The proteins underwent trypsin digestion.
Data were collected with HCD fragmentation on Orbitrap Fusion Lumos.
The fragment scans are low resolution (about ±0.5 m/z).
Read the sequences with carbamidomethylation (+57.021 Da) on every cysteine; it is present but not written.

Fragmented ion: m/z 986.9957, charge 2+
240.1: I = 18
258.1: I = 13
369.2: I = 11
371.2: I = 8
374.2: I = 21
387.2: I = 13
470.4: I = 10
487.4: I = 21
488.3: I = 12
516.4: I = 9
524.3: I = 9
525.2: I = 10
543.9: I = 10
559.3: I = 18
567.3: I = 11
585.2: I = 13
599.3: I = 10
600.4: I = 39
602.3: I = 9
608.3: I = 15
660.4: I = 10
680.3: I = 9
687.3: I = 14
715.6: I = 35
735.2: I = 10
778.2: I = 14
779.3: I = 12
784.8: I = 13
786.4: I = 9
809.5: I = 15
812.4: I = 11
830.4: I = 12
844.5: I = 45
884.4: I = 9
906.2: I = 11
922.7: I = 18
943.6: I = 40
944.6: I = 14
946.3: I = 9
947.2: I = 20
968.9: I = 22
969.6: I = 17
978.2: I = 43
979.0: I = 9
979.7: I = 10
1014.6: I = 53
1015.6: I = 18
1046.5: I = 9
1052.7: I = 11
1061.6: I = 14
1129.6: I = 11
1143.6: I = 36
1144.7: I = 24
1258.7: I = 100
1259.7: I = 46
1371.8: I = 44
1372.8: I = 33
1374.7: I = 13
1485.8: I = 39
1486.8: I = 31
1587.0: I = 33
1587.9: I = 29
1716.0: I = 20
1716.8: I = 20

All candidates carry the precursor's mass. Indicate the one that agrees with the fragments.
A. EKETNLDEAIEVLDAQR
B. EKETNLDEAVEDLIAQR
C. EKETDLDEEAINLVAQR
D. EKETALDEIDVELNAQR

Candidate B. Matched b and y ions by option: 16 for A, 21 for B, 9 for C and 13 for D.

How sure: confident
Assigned peaks: b2-H2O = 240.1, b2 = 258.1, b3-H2O = 369.2, y3 = 374.2, b3 = 387.2, b4-H2O or y4-NH3 = 470.4, y4 = 487.4, b5-NH3 = 585.2, y5 = 600.4, b5 = 602.3, y6 or b6 = 715.6, b7-H2O = 812.4, b7 = 830.4, y7 = 844.5, y16++ = 922.7, y8 = 943.6, y8 13C = 944.6, precursor-H2O++ = 978.2, y9 = 1014.6, y9 13C = 1015.6, b10 = 1129.6, y10 = 1143.6, y10 13C = 1144.7, y11 = 1258.7, y11 13C = 1259.7, y12 = 1371.8, y12 13C = 1372.8, y13 = 1485.8, y14 = 1587.0, y14 13C = 1587.9, y15 = 1716.0, y15 13C = 1716.8